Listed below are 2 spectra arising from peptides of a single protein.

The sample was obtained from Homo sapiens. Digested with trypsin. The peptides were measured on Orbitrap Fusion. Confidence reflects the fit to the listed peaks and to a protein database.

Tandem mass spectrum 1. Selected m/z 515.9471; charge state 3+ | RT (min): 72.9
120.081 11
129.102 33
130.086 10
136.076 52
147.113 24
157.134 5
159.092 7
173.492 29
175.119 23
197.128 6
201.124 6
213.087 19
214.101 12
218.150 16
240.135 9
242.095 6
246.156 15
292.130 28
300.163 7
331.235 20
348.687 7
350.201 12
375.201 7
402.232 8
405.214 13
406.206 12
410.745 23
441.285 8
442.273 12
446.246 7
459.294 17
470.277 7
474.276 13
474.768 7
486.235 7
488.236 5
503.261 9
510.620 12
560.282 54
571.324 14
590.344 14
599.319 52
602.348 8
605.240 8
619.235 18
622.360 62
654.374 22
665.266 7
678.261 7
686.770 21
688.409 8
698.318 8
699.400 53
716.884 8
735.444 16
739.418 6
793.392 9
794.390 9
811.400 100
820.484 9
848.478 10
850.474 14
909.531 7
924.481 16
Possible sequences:
  LAREEPDIYQIAK (99%)
Peak annotations: b7 at 811.400, y5 at 622.360, imm Y at 136.076, b5 at 599.319, y1-H2O at 129.102, internal YQ at 292.130, y1 at 147.113, y3 at 331.235, internal PD at 213.087, y4 at 459.294, y6 at 735.444, b8 at 924.481, y2 at 218.150, y7 at 850.474, a5 at 571.324, y8^2+ at 474.276, internal IYQ at 405.214, b7^2+ at 406.206, y4-NH3 at 442.273, y1-NH3 at 130.086, b7-H2O 13C at 794.390, b7-H2O at 793.392, y4-H2O at 441.285, y12^2+ at 716.884, b6^2+ at 348.687, internal AREE at 486.235, b5^2+ at 300.163, b4 at 470.277, y2-NH3 at 201.124, a2 at 157.134

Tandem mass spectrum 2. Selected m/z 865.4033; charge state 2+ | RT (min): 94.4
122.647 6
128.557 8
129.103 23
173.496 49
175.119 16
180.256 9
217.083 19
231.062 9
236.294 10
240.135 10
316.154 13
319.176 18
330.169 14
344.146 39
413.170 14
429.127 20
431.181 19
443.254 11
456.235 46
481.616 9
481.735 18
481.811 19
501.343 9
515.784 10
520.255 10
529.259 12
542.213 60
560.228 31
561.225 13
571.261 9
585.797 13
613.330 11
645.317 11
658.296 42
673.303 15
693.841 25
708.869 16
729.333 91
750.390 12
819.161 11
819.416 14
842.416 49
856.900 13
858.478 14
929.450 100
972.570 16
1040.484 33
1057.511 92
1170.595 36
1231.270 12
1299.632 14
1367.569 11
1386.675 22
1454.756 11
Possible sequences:
  DDISEIQSLASDHSGR (99%)
Peak annotations: y9 at 929.450, y10 at 1057.511, y7 at 729.333, b5-H2O at 542.213, y8 at 842.416, y4 at 456.235, y6 at 658.296, b3 at 344.146, y11 at 1170.595, y10-NH3 at 1040.484, b5 at 560.228, y13^2+ at 693.841, y13 at 1386.675, b4 at 431.181, internal SE at 217.083, y3 at 319.176, y1 at 175.119, b6 at 673.303, b4-H2O at 413.170, internal ISE at 330.169, y12 at 1299.632, y11^2+ at 585.797, a3 at 316.154, parent-NH3^2+ at 856.900, y14^2+ at 750.390, y10^2+ at 529.259, a6 at 645.317, internal ISEI at 443.254, y10-H2O^2+ at 520.255, y5 at 571.261, b2 at 231.062

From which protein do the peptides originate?
Tight junction protein 1 (TJP1, Q07157).